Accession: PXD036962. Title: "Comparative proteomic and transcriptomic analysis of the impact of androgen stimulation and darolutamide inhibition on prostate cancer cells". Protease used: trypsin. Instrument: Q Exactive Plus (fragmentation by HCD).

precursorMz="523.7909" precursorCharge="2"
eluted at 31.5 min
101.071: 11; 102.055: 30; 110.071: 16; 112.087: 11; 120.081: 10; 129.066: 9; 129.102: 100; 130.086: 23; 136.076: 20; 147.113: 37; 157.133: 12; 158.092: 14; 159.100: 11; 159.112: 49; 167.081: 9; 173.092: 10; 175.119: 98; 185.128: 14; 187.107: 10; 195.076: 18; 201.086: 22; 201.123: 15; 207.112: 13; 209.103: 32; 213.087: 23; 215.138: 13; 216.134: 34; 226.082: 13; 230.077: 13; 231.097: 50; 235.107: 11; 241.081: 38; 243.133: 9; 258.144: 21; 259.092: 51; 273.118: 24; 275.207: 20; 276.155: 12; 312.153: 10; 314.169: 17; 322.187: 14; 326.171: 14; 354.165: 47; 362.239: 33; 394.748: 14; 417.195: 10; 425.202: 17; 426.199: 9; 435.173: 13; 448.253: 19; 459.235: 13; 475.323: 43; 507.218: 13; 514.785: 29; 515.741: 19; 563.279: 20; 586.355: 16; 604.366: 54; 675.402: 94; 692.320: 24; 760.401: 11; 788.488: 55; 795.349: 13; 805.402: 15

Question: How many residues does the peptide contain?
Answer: 9 residues.

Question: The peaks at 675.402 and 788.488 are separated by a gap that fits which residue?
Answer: The spacing comes out at 113.086. That corresponds to leucine or isoleucine (L/I), residue mass 113.084.

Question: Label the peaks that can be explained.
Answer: 147.11 = y1 +K | 275.21 = y2 +K | 362.24 = y3 +S | 475.32 = y4 +L | 604.37 = y5 +E | 675.40 = y6 +A | 788.49 = y7 +L | 394.75 = y7(2+) | 259.09 = b2 +EE | 129.10 = y1-H2O | 130.09 = y1-NH3 | 586.36 = y5-H2O | 241.08 = b2-H2O | 354.17 = b3-H2O | 425.20 = b4-H2O | 102.06 = a1 | 231.10 = a2 | 514.79 = prec-H2O(2+) | 157.13 = int LA-CO | 173.09 = int AE-CO | 185.13 = int LA | 201.09 = int AE | 201.12 = int LS | 215.14 = int EL-CO | 216.13 = int SK | 243.13 = int EL | 314.17 = int ELA

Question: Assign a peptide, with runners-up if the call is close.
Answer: EELAELSKK (99%)
Likely interfering peptide: QDIEDSVSR, charge 2, m/z 524.75; its peaks: 175.12 = y1 | 448.25 = y4 | 563.28 = y5 | 692.32 = y6 | 805.40 = y7